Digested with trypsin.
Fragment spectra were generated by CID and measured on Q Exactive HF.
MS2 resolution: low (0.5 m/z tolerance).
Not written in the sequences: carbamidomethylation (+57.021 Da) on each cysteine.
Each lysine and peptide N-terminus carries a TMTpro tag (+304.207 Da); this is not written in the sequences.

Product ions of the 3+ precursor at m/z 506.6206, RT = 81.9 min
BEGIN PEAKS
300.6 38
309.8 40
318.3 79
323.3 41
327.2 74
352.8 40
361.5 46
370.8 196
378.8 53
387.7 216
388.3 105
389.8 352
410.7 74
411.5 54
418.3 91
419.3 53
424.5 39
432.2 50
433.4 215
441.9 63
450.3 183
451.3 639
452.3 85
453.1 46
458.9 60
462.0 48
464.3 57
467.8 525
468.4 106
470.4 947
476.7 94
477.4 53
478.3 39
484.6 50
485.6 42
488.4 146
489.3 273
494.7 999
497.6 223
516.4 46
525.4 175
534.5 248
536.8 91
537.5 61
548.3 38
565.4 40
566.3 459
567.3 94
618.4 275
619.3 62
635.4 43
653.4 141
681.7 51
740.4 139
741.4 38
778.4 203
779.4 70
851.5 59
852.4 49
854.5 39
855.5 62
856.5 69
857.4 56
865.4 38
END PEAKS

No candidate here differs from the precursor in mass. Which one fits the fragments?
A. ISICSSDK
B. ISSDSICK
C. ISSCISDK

The answer is A. How many b and y ions does each candidate match? 11 for A, 2 for B and 6 for C.

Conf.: 99%
Matched peaks:
y4 2+ 370.8
b4 2+ 389.8
b1 418.3
b5 2+ 433.4
y1 451.3
y1 iso1 452.3
b6-H2O 2+ 467.8
b6 2+ 476.7
b7-H2O 2+ 525.4
b7 2+ 534.5
y2-H2O 548.3
y2 566.3
y2 iso1 567.3
b3 618.4
b3 iso1 619.3
y3-H2O 635.4
y3 653.4
y4 740.4
y4 iso1 741.4
b4 778.4
b4 iso1 779.4
b5 865.4